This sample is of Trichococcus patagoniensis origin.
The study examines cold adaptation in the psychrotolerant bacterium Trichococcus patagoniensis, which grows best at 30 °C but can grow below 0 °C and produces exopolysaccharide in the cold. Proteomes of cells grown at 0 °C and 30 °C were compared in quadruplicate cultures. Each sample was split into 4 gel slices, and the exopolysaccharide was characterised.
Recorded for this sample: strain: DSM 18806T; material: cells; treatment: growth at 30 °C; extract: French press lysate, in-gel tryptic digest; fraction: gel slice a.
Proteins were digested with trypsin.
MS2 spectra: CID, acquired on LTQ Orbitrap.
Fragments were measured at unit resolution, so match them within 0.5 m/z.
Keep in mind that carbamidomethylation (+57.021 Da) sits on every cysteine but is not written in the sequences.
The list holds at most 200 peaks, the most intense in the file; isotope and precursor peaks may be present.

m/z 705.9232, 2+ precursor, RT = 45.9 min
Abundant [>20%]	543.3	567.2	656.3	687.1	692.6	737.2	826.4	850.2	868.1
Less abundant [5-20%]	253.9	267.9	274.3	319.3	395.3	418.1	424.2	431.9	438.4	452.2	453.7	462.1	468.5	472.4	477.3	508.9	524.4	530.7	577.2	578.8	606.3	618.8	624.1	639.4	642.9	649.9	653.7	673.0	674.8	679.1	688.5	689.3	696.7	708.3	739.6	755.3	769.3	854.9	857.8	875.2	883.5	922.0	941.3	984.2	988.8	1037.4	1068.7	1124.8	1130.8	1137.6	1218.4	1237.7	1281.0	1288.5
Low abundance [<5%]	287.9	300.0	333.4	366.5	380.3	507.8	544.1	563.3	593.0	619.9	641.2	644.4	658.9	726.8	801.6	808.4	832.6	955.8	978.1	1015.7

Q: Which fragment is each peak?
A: 543.3: y5 | 868.1: b9 | 656.3: y6 | 737.2: b8-H2O | 567.2: b6-H2O | 826.4: y8 | 1068.7: y10 | 755.3: b8 | 769.3: y7 | 1137.6: b12 | 696.7: precursor-H2O++ | 274.3: y2 | 544.1: y5 13C | 808.4: y8-H2O | 563.3: y11++

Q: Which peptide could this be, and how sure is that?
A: ATLGLEGLLPTAVR
Estimated confidence: 0.99

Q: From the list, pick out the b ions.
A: b8, b9 and b12.

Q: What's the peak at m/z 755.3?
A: The peak at m/z 755.3 is b8: the first 8 residues (ATLGLEGL), charge 1+.

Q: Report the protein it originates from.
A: Malate dehydrogenase (Oxaloacetate-decarboxylating) (C8U37_1296, A0A2T5I980), residues 27 to 40.